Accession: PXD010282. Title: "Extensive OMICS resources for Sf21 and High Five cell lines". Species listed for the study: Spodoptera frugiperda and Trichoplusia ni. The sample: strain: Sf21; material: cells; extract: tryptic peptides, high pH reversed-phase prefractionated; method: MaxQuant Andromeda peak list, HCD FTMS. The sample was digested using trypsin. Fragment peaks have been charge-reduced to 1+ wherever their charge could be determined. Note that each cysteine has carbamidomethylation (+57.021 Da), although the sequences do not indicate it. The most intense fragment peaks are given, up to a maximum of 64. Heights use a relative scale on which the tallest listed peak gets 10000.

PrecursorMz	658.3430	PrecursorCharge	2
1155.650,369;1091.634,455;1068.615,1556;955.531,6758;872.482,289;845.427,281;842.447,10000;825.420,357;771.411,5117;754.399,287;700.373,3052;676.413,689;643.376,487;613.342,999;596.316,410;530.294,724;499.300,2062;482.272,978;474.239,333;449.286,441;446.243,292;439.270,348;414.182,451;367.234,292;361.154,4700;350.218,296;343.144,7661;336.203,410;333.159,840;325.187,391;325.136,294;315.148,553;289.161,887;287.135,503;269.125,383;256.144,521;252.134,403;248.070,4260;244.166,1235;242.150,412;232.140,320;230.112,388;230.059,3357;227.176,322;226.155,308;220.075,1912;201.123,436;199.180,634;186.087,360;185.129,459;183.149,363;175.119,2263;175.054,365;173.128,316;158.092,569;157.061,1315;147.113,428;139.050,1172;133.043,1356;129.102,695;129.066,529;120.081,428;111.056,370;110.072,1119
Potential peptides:
- CSIIAASNPIGGR 99%
Chemical formula: C54H94N18O18S
Calculated mass: 1314.6714 Da
Intensity explained: 79%
Cleavages seen: 11 of 12
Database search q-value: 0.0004
Source protein: DNA replication licensing factor MCM2 (LOC118277869, A0A2H1WC07)
Measured neutral mass: 1314.671 Da
Assignments: y9 = 842.447 | b3-18 = 343.144 | y10 = 955.531 | y8 = 771.411 | b3 = 361.154 | b2 = 248.070 | b2-18 = 230.059 | y7 = 700.373 | y1 = 175.119 | y5 = 499.300 | a2 = 220.075 | y11 = 1068.615 | a1 = 133.043 | y6 = 613.342 | y5-17 = 482.272 | y3 = 289.161 | a3 = 333.159 | int(II-28) = 199.180 | y1-17 = 158.092 | int(IA) = 185.129 | int(SI) = 201.123 | y6-17 = 596.316 | int(NPI) = 325.187 | int(AAS) = 230.112 | y12 = 1155.650 | y9-17 = 825.420 | b4 = 474.239 | int(II) = 227.176 | y2 = 232.140 | int(SI-28) = 173.128 | a4 = 446.243